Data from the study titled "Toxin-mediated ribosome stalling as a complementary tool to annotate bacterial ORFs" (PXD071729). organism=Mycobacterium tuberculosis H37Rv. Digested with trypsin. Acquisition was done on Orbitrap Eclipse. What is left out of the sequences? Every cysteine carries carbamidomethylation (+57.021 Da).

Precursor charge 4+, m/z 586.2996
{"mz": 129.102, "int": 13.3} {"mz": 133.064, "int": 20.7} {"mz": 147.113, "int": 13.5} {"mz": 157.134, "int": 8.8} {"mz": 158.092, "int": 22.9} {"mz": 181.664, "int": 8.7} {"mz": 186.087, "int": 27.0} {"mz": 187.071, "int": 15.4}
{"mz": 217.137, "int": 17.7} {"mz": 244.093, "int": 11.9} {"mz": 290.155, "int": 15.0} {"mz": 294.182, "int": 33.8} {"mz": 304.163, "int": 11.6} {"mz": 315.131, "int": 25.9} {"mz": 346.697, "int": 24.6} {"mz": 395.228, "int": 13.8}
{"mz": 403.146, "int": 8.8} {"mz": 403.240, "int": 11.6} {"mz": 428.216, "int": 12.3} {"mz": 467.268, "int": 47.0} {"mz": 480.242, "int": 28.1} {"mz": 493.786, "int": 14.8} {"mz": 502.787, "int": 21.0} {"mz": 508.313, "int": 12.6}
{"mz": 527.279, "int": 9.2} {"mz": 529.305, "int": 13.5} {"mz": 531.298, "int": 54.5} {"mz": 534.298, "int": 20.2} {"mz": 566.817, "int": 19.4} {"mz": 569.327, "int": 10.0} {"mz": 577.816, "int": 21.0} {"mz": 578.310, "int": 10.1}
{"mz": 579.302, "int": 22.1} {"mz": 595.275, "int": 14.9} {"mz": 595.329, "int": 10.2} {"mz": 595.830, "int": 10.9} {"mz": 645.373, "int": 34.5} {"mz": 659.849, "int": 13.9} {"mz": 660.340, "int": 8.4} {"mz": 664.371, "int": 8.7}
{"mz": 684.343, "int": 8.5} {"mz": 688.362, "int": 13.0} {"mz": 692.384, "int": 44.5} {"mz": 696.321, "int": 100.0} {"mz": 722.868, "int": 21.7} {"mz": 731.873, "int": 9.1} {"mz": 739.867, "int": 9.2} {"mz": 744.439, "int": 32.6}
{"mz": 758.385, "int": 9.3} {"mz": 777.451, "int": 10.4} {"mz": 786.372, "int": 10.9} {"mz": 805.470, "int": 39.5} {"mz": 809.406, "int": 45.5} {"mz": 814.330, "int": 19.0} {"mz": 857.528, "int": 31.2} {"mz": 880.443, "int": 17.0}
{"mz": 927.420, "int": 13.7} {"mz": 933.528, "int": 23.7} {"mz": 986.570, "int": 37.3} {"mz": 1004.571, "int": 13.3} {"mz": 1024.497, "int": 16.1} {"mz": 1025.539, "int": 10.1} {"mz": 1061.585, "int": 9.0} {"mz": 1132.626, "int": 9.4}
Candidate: RGHEVLIQAGAGEGSAITDADFK [0.99]
Mods: none
Chemical formula: C100H160N30O35
Explained intensity: 61%
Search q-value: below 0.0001
Residues whose order the peaks leave open: R1-V5, A20-D21
Peaks accounted for: y1 (147.113), y2 (294.182), y4 (480.242), y5 (595.275), y6 (696.321), y7 (809.406), y8 (880.443), y10 (1024.497), b5 (579.302), b5 2+ (290.155), b6 (692.384), b6 2+ (346.697), b7 (805.470), b7 2+ (403.240), b8 (933.528), b8 2+ (467.268), b9 (1004.571), b9 2+ (502.787), b10 (1061.585), b10 2+ (531.298), b11 (1132.626), b11 2+ (566.817), b12 2+ (595.329), b13 2+ (659.849), b14 2+ (688.362), b15 2+ (731.873), y1-H2O (129.102), b9-H2O 2+ (493.786), b15-H2O 2+ (722.868), b16-H2O 2+ (758.385), int GE (187.071), int GEG (244.093), int TDAD (403.146), b12 2+ isotope (595.830)
Probably co-isolated: NAELVHIFTK [z=2] - b2 (186.087), b3 (315.131), y3 (395.228), b4 (428.216), y4 (508.313), y5 (645.373), y6 (744.439), y7 (857.528), y8 (986.570), b9 (1025.539)